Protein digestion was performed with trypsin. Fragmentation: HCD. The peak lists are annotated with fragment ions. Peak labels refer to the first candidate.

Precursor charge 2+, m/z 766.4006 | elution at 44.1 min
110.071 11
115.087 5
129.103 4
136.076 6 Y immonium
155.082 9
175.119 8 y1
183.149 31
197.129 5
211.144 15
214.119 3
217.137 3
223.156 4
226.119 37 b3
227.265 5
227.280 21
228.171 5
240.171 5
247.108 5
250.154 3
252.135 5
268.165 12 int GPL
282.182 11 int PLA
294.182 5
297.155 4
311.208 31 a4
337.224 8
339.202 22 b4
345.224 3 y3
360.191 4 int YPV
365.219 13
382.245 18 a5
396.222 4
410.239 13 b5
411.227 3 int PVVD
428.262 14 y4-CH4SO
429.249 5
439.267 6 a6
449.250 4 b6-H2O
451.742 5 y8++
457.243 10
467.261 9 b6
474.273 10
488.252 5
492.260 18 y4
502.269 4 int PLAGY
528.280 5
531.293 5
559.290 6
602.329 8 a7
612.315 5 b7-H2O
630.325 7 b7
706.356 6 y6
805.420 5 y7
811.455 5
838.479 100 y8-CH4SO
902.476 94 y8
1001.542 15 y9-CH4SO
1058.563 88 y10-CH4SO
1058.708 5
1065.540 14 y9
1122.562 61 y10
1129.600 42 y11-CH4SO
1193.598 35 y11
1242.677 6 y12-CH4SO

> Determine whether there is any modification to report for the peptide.
Yes, it carries oxidation on M12.

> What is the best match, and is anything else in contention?
AGPLAGYPVVDM[+15.9949]GIR
P(correct): 0.99

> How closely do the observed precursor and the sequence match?
The error is +0.1 ppm, given a calculated m/z of 766.4005.

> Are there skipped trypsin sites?
There are none.

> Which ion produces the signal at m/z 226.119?
m/z 226.119 is labelled b3, which refers to the first 3 residues (AGP), charge 1+.